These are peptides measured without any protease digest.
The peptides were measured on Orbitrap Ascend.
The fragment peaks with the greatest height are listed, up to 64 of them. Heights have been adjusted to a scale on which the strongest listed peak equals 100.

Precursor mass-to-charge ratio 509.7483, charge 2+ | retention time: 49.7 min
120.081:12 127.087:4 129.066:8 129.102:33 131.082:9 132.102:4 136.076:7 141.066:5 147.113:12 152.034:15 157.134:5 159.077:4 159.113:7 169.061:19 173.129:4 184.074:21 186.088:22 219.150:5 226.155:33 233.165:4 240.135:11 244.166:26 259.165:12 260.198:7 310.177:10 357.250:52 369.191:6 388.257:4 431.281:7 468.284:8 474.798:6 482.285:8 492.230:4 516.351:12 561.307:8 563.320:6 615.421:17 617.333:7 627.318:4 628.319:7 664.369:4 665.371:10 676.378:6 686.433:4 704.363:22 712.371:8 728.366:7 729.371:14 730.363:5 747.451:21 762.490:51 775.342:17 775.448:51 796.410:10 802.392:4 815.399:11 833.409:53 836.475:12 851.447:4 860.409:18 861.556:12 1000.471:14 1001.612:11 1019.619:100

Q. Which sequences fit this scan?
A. GQESMEPKL (99%)

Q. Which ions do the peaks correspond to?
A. y1 at 132.102; b2-NH3 at 169.061; b2 at 186.088; y2 at 260.198; y3 at 357.250; y4-H2O at 468.284; y5 at 617.333; y6 at 704.363; y7-H2O at 815.399; y7 at 833.409
Further peaks fit a co-eluting peptide: ASVFVKLQK/2 at m/z 510.32, with y1 at 147.113; b2 at 159.077; y3 at 388.257; y4 at 516.351; y5 at 615.421; y6 at 762.490; y7 at 861.556